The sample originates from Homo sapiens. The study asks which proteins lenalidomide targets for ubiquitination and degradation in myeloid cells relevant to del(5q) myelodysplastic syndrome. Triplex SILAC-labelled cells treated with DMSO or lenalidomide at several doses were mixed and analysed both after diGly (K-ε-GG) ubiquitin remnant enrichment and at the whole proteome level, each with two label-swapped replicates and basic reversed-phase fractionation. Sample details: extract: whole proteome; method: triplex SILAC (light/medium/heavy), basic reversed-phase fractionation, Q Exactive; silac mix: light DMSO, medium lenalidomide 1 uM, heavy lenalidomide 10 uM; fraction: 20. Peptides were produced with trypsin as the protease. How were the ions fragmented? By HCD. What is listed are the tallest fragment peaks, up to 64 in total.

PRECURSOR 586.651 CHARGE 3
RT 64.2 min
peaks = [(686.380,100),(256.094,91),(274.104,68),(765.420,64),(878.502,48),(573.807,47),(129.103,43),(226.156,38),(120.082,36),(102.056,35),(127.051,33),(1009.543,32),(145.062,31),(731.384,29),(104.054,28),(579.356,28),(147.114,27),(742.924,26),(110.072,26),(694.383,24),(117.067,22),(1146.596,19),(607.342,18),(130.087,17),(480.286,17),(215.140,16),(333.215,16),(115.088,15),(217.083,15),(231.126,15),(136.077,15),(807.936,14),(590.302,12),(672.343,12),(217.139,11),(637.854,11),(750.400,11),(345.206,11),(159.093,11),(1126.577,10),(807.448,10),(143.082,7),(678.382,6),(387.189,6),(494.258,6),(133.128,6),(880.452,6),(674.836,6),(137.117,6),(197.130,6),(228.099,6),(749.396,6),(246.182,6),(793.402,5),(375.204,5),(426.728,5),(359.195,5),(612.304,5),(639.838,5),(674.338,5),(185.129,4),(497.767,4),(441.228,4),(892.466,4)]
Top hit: GSEIPKHMLADVFSVK (99%)
Modified residues: none
From protein: Translin-associated protein X (TSNAX, Q99598)
Position in protein: 264-279
Protein's organism: Homo sapiens
Precursor neutral mass: 1756.931 Da
Residues whose order the peaks leave open: G1-S2
Fragment matches: 102.06 imm(E); 104.05 imm(M); 110.07 imm(H); 117.07 a2; 120.08 imm(F); 127.05 b2-H2O; 129.10 y1-H2O; 130.09 y1-NH3; 145.06 b2; 147.11 y1; 185.13 internal-LA; 217.08 internal-SE; 226.16 internal-PK; 246.18 y2; 256.09 b3-H2O; 274.10 b3; 333.22 y3; 359.20 a4; 375.20 b7++; 387.19 b4; 480.29 y4; 494.26 internal-PKHM; 573.81 y10++; 579.36 y5; 590.30 b11++; 607.34 internal-PKHML; 637.85 y11++; 639.84 b12++; 678.38 internal-PKHMLA; 686.38 y12++; 694.38 y6; 731.38 b7-H2O; 742.92 y13++; 749.40 b7; 765.42 y7; 807.45 y14++; 878.50 y8; 880.45 b8; 1009.54 y9; 1146.60 y10